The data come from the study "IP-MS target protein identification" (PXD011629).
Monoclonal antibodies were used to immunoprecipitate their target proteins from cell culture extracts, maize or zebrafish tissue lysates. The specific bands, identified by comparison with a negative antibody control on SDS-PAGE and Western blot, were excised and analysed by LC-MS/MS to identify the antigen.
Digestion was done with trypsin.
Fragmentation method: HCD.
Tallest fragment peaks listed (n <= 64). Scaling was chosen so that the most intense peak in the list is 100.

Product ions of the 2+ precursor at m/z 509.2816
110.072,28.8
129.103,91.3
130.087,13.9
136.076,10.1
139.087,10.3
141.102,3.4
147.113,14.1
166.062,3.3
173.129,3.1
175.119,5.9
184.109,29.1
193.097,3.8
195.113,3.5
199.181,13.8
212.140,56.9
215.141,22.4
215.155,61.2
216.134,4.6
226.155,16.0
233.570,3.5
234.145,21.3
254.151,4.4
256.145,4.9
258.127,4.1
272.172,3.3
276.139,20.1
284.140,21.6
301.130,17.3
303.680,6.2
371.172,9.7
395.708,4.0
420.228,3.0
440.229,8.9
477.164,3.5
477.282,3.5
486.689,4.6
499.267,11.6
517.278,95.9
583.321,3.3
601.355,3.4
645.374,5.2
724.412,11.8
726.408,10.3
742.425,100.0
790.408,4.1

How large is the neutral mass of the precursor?
M = (m/z − 1.00728) × 2 = 1016.549 Da.

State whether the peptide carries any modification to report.
Yes. Modification list: oxidation on M1.

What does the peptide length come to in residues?
It has 8 residues.

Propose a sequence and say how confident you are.
M[Oxidation]KPKPWSK (high, 99%)

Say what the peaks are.
y1-H2O	129.10
y1-NH3	130.09
y1	147.11
b2-CH4SO	212.14
y2-H2O	216.13
y2	234.15
b2-H2O	258.13
b2	276.14
internal PWS	371.17
y3	420.23
p-CH4SO 2+	477.28
y4-H2O	499.27
y4	517.28
y5	645.37
y6-H2O	724.41
y6	742.43

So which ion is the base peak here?
m/z 742.425 is identified as y6, representing the last 6 residues (PKPWSK), charge 1+.

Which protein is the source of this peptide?
Large ribosomal subunit protein bL19m (MRPL19, P49406, Homo sapiens), residues 224 to 231; the same sequence is also encoded elsewhere (other genes: 1).

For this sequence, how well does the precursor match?
Calculation gives m/z 509.2811, hence an error of +0.9 ppm.

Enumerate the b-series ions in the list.
b2.